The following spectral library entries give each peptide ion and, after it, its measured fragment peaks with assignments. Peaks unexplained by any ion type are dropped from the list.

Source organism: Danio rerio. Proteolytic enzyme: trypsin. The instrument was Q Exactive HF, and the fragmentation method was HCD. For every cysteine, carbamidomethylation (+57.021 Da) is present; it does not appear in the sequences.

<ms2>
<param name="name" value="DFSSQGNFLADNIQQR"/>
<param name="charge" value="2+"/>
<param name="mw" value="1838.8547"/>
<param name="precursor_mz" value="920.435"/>
<mz_values>120.081 175.119 235.107 263.102 303.131 303.179 332.126 350.136 375.203 414.208 419.156 431.238 622.244 658.364 773.394 827.412 844.429 883.372 957.512 1104.581 1218.619 1258.605 1275.650 1386.663 1403.692 1490.736</mz_values>
<intensity_values>159 206 390 242 64 163 95 138 77 64 74 333 81 498 460 69 999 105 643 395 181 102 607 87 147 98</intensity_values>
<ion>"immonium F" "y1" "a2" "b2" "internal-SSQ" "y2" "b3-18" "b3" "internal-NFL" "y3-17" "b4-18" "y3" "b6" "y5" "y6" "y7-17" "y7" "b8" "y8" "y9" "y10" "y11-17" "y11" "y12-17" "y12" "y13"</ion>
</ms2>
How sure: 0.99